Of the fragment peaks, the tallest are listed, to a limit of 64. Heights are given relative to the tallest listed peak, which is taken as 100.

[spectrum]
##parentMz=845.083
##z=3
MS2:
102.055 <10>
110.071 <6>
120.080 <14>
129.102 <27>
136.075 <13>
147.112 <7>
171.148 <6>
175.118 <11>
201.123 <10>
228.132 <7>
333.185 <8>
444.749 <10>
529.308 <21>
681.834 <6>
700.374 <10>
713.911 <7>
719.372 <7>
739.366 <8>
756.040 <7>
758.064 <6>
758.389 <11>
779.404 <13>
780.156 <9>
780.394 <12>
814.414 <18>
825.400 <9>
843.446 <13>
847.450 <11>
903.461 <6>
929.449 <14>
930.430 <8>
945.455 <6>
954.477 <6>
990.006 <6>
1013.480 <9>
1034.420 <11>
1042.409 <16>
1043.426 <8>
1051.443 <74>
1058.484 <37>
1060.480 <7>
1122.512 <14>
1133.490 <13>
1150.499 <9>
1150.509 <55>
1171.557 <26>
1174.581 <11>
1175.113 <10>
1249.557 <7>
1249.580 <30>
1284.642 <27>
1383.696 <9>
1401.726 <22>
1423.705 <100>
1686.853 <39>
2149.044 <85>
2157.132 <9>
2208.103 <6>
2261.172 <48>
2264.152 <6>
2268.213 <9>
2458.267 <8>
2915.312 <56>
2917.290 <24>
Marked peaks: {"175.118": "y1 +R", "333.185": "y3 +GT", "529.308": "y5 +PV", "700.374": "y7 +GN", "814.414": "y8 +N", "929.449": "y9 +D", "1058.484": "y10 +E", "1171.557": "y11 +I", "1284.642": "y12 +L", "1383.696": "y13 +V", "1051.443": "b9", "1150.509": "b10 +V", "1249.580": "b11 +V", "681.834": "b12++ +L", "1034.420": "b9-NH3", "1133.490": "b10-NH3", "1122.512": "a10", "102.055": "immonium E", "120.080": "immonium F"}
Matches:
#1 M(+15.99)TPKFDSNNVVLIEDNGNPVGTR | 99%
Molecular formula: C107H173N31O38S; Theoretical neutral mass: 2532.2279 Da; Intensity explained: 36%; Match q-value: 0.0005; From protein: Large ribosomal subunit protein uL14m (Mrpl14, Q9D1I6); Position in protein: 96-118; Measured neutral mass: 2532.227 Da; Stretches of unproven order: M1-N9, G17-N18, P19-V20, G21-T22

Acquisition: Species listed for the study: Homo sapiens and Mus musculus. Sample conditions: method: HCD, Orbitrap MS/MS peak list (MaxQuant). The sample was digested using trypsin. Processing: isotope clusters collapsed and converted to charge 1; other peaks left as measured.